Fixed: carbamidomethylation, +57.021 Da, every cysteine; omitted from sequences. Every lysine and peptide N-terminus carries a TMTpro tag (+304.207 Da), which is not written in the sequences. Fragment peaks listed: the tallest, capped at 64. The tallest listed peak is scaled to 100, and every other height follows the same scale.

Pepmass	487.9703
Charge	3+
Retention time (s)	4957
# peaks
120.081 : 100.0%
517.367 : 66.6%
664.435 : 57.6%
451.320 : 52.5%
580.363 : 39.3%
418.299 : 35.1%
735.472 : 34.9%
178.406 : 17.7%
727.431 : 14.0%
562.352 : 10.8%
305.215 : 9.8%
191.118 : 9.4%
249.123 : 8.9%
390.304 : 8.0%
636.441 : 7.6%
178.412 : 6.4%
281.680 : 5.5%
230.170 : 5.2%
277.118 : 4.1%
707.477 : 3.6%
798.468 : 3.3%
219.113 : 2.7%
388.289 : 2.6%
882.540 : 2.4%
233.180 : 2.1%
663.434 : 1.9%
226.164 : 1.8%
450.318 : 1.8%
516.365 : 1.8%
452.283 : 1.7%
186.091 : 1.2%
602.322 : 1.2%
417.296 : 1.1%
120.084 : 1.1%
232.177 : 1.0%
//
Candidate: VFLAFEK
Estimated probability: 0.65
Alternative assignments: anything else, probability 0.35
Interpreted peaks: {"120.081": "imm(F)", "664.435": "b3", "451.320": "y1", "580.363": "y2", "735.472": "b4", "727.431": "y3", "562.352": "y2-H2O", "305.215": "whole tag", "191.118": "AF-CO internal", "249.123": "FE-CO internal", "636.441": "a3", "281.680": "y2-H2O++", "277.118": "FE internal", "707.477": "a4", "798.468": "y4", "219.113": "AF internal", "882.540": "b5", "226.164": "y1++"}

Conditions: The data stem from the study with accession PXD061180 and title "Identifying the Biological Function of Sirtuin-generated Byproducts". Sample organism: Homo sapiens. Sample conditions: strain: HCT116; material: cell lysate; extract: soluble fraction after 48-58 °C heat gradient; multiplexed treatments: water control, O-acetyl-ADP-ribose, ADP-ribose, nicotinamide, NAD, AMP (1 mM each). The protease used was trypsin. The spectra come from Orbitrap Fusion Lumos, and fragmentation was by HCD.